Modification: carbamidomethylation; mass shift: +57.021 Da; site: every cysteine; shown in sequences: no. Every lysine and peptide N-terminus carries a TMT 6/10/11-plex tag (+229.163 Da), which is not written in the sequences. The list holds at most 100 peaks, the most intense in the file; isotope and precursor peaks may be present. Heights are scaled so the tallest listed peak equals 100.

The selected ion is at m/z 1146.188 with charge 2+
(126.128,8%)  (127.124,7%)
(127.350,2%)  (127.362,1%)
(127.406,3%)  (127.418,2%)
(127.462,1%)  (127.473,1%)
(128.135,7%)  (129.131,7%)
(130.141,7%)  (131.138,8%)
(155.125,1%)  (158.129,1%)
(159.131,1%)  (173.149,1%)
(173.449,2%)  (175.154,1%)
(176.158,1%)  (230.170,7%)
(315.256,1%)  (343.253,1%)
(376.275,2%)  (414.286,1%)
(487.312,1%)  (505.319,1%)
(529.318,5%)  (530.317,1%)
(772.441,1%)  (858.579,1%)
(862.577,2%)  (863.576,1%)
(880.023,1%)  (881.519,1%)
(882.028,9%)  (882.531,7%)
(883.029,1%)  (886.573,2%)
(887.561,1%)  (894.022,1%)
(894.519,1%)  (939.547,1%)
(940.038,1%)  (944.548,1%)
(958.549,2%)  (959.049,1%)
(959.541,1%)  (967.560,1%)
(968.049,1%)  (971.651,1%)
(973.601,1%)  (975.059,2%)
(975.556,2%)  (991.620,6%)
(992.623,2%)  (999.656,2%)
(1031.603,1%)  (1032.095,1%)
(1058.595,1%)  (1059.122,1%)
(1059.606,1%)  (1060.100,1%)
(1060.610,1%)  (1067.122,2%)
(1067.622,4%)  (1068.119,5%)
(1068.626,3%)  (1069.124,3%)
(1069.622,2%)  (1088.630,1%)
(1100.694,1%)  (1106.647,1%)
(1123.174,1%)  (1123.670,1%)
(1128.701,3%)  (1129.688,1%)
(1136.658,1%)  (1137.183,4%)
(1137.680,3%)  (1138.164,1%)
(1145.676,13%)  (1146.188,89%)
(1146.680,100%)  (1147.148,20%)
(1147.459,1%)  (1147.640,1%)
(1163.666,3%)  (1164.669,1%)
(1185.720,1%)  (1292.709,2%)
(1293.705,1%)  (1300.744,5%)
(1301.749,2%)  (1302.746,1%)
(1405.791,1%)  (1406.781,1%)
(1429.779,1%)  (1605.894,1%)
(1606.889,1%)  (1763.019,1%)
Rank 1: LADKLEGDEKEK
Estimated probability: 99%
Modified residues: only the fixed ones; Theoretical neutral mass: 2290.3556 Da; Share of listed intensity explained: 79%; Order taken from the database: none
Peak annotations: 126.128 [reporter ion], 127.124 [reporter ion], 128.135 [reporter ion], 129.131 [reporter ion], 130.141 [reporter ion], 131.138 [reporter ion], 230.170 [whole tag], 315.256 [a1], 343.253 [b1], 376.275 [y1], 414.286 [b2], 487.312 [y2-H2O], 505.319 [y2], 529.318 [b3], 530.317 [b3+i], 858.579 [a4], 862.577 [y3], 863.576 [y3+i], 882.028 [y9(2+)], 882.531 [y9(2+)+i], 883.029 [y9(2+)+2i], 886.573 [b4], 894.022 [b10(2+)], 894.519 [b10(2+)+i], 939.547 [y10(2+)], 958.549 [b11(2+)], 959.049 [b11(2+)+i], 973.601 [y4-H2O], 975.059 [y11(2+)], 975.556 [y11(2+)+i], 991.620 [y4], 992.623 [y4+i], 999.656 [b5], 1088.630 [y5-H2O], 1106.647 [y5], 1128.701 [b6], 1137.183 [precursor-H2O(2+)], 1137.680 [precursor-H2O(2+)+i], 1146.188 [precursor(2+)], 1146.680 [precursor(2+)+i], 1163.666 [y6], 1164.669 [y6+i], 1185.720 [b7], 1292.709 [y7], 1293.705 [y7+i], 1300.744 [b8], 1301.749 [b8+i], 1302.746 [b8+2i], 1405.791 [y8], 1429.779 [b9]

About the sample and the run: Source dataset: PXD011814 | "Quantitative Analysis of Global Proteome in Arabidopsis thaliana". Derived from Arabidopsis thaliana. Recorded for this sample: material: seedling. Cleavage enzyme: trypsin. The measurements used Q Exactive as the mass spectrometer and HCD for fragmentation.